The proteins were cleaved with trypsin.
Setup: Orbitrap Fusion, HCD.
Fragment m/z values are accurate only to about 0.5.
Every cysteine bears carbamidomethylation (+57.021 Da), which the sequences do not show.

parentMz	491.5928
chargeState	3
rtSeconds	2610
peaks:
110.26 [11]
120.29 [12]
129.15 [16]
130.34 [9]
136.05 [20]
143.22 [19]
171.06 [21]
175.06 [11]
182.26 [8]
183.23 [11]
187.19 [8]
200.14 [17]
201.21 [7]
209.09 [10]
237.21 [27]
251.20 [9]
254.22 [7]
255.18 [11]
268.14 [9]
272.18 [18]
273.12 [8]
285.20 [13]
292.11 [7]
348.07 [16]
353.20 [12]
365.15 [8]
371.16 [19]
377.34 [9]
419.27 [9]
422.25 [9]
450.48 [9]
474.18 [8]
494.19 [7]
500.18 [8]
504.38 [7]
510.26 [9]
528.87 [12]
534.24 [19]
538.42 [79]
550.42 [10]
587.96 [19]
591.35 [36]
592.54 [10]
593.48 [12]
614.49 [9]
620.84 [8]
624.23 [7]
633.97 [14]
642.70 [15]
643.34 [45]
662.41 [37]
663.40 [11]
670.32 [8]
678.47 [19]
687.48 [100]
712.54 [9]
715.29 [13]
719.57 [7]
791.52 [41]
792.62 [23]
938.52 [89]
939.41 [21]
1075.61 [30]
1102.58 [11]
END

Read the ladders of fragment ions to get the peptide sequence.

With m/z 491.5928 and charge 3+, the precursor has a neutral mass of 1471.757 Da.

Starting from water plus a proton (19.018), the y series reads from the C-terminus:
y1 175.06: +156.04 = R
y2 272.18: +97.12 = P
y3 371.16: +98.98 = V
y4 534.24: +163.08 = Y
y5 591.35: +57.11 = G
y6 662.41: +71.06 = A
y7 791.52: +129.11 = E
y8 938.52: +147.00 = F
y9 1075.61: +137.09 = H
End of the y ladder to MH+: 397.15 = a gap, left open

Start at 1.007 (a proton) and follow the b series from the N-terminus:
b2 171.06: +170.05 = a mass that would fit A + V, or G + L/I
b(n) 1102.58: +931.52 = a gap, left open
MH+ minus water minus the last b ion: 352.17 = a gap, left open

Across the two ladders, b 171.06 to the complement of y 1075.61: 227.10 = a mass that would fit A + R, or K/Q + V, or L/I + N

Partial sequence: <gap 170.05><gap 227.10>HFEAGYVPR.

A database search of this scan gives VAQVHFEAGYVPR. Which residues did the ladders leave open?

170.05: VA, 170.106 by calculation
227.10: QV, 227.127 by calculation
Calculated mass 1471.757 Da; observed 1471.757 Da.

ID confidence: confident
Fragment annotation: 110.26 (imm. H); 120.29 (imm. F); 136.05 (imm. Y); 143.22 (a2); 171.06 (b2); 175.06 (y1); 254.22 (y2-H2O); 255.18 (y2-NH3); 268.14 (b5++ or y4++); 272.18 (y2); 371.16 (y3); 534.24 (y4); 538.42 (y9++); 587.96 (y10++); 591.35 (y5); 592.54 (y5 M+1); 662.41 (y6); 663.40 (y6 M+1); 678.47 (y12-H2O++); 687.48 (y12++); 791.52 (y7); 792.62 (y7 M+1); 938.52 (y8); 1075.61 (y9); 1102.58 (b10)